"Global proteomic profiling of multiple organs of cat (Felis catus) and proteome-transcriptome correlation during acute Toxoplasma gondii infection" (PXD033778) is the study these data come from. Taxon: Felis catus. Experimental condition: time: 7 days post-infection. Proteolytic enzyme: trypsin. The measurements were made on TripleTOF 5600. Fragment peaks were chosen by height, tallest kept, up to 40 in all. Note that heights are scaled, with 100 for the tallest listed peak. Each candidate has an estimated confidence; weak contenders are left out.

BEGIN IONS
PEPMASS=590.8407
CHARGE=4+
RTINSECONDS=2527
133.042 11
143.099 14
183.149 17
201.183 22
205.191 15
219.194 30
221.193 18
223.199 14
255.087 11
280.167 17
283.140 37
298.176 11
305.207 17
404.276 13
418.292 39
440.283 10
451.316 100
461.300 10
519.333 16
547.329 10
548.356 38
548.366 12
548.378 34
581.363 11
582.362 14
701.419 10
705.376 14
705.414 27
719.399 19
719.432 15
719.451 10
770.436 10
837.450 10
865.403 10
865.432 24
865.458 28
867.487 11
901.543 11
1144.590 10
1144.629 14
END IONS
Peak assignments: 451.316 = y1 +K[+304.2054], 548.366 = y2 +P, 901.543 = y6, 418.292 = b1 +[+304.2054]-I, 519.333 = b2 +T, 705.414 = b4 +GE, 865.432 = b5 +C[+57.0215], 1144.590 = b8-18, 283.140 = internal PGQ, 298.176 = internal PLS, 133.042 = Imm-C(cam)
Candidates, best first:
1. [+304.2054]-ITGEC[+57.0215]PLSLLAPGQAPK[+304.2054]: highly likely, 90%
Molecular formula: C91[13C]14H178N26[15N]2O30S; Calculated monoisotopic mass: 2359.3395 Da; Cleavages seen: 7 of 16; Protein match: Guanylate cyclase soluble subunit alpha-1 (GUCY1A1, A0ABI7XZ10); Location: 11-27; Taxon: Felis catus; Observed mass: 2359.334 Da; Stretches of unproven order: G3-E4, P6-A11, P12-A15